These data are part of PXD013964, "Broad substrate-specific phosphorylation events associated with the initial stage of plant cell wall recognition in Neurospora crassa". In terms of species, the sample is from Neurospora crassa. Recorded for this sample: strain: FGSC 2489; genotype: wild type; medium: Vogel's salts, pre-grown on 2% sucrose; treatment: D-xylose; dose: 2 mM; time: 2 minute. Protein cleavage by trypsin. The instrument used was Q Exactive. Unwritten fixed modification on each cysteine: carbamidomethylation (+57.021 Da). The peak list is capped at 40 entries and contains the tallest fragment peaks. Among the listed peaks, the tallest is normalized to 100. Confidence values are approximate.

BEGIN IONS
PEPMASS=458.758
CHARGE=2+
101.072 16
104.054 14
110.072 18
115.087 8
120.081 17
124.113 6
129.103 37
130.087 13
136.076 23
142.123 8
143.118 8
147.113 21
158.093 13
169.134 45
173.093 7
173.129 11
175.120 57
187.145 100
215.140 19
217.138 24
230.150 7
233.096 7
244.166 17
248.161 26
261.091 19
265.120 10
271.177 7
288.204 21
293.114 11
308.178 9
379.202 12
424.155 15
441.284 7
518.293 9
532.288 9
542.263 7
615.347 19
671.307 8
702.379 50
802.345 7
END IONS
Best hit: TISPTELR
Confidence: very strong
Molecular formula: C39H69N11O14; Monoisotopic mass: 915.5025 Da; Explained intensity: 41%; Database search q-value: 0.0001; Species: Neurospora crassa; Order taken from the database: T1-I2, T5-E6
Peak identities: {"y1-NH3": 158.093, "y1": 175.120, "a2": 187.145, "b2": 215.140, "y2-NH3": 271.177, "y2": 288.204, "y5++": 308.178, "y4": 518.293, "y5": 615.347, "y6": 702.379}